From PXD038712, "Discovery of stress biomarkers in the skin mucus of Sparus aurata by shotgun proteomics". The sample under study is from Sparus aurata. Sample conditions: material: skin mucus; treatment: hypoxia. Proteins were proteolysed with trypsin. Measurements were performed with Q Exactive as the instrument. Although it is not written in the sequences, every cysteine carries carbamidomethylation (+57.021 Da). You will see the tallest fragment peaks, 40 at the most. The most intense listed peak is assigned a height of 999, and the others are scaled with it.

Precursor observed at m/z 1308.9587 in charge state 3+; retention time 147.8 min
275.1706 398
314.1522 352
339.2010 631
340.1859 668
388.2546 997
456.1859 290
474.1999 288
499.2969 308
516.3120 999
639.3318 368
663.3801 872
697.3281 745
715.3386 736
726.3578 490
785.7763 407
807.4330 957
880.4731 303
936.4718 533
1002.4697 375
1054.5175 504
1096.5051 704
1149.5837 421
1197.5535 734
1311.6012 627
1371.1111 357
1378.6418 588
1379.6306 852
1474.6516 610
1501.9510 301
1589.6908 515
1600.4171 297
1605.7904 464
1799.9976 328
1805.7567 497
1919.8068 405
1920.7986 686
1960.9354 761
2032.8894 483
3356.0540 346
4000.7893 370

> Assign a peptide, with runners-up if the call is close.
GELQTWPELLPQLCNLLNSEDYNTCEGSFGALQK (high, 99%)

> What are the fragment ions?
275.1706 is y2, 388.2546 is y3, 516.3120 is y5, 663.3801 is y6, 807.4330 is y8, 936.4718 is y9, 1096.5051 is y10, 1197.5535 is y11, 1311.6012 is y12, 1474.6516 is y13, 1589.6908 is y14, 1805.7567 is y16, 1919.8068 is y17, 2032.8894 is y18, 1379.6306 is y24 2+, 715.3386 is b6, 1054.5175 is b9, 1371.1111 is y24-NH3 2+, 697.3281 is b6-H2O, 1149.5837 is b10-H2O, 339.2010 is internal LPQ, 340.1859 is internal PEL, 726.3578 is internal PQLCNL, 1920.7986 is y17 isotope

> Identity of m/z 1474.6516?
m/z 1474.6516 is y13: the last 13 residues (YNTCEGSFGALQK), charge 1+.

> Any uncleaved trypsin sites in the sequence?
None.

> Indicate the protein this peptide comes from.
Transportin 2 (LOC115575248, A0A671WT06), residues 119 to 152.

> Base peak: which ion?
m/z 516.3120, ion y5, the last 5 residues (GALQK), charge 1+.